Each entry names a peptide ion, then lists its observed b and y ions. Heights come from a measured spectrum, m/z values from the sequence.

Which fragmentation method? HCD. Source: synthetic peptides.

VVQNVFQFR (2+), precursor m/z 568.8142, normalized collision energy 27
175.119 79 y1
199.144 371 b2
299.161 12 y4(2+)
322.187 181 y2
327.203 173 b3
348.695 20 y5(2+)
441.246 160 b4
450.246 242 y3
469.746 294 y7(2+)
519.280 82 y8(2+)
540.314 140 b5
597.314 932 y4
687.382 13 b6
696.383 286 y5
810.426 799 y6
815.441 8 b7
938.484 999 y7
1037.553 60 y8

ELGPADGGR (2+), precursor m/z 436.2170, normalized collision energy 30
175.119 128 y1
232.140 18 y2
238.117 14 y5(2+)
243.134 83 b2
286.643 871 y6(2+)
289.162 400 y3
315.154 382 y7(2+)
371.696 38 y8(2+)
404.189 976 y4
468.245 40 b5
475.226 799 y5
572.279 329 y6
629.300 999 y7
742.384 18 y8

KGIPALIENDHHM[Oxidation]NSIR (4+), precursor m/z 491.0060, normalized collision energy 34
175.119 319 y1
288.203 84 y2
299.208 254 b3
375.235 67 y3
387.190 129 y6(2+)
396.261 103 b4
455.719 319 y7(2+)
461.214 38 y11(3+)
467.298 999 b5
489.278 105 y4
513.233 51 y8(2+)
554.939 32 y14(3+)
570.254 169 y9(2+)
580.382 917 b6
634.775 582 y10(2+)
636.313 132 y5
691.318 333 y11(2+)
693.466 90 b7
747.860 58 y12(2+)
773.372 155 y6
783.378 30 y13(2+)
831.904 29 y14(2+)

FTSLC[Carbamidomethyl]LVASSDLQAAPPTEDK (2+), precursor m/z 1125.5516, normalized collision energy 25
492.230 37 y4
686.336 999 y6
757.373 149 y7
821.420 42 y16(2+)
821.423 42 b7
828.410 78 y8
892.460 77 b8
979.492 58 b9
1271.611 86 y12
1358.643 150 y13
1429.681 255 y14
1493.730 36 b14
1528.749 96 y15
1564.768 91 b15
1641.833 52 y16

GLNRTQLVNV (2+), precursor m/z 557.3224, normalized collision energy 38
118.086 221 y1
171.113 95 b2
232.129 461 y2
441.257 187 b4
542.305 102 b5
670.363 997 b6
783.447 999 b7
882.516 504 b8
943.532 75 y8
996.559 139 b9

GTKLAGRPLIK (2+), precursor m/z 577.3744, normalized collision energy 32
147.113 328 y1
159.076 54 b2
260.197 82 y2
287.171 117 b3
400.255 274 b4
434.292 45 y8(2+)
447.780 77 b9(2+)
470.334 63 y4
471.293 89 b5
498.340 282 y9(2+)
504.322 93 b10(2+)
548.864 51 y10(2+)
683.456 400 y6
754.493 999 y7
867.577 799 y8
894.552 96 b9
995.672 89 y9
1007.636 75 b10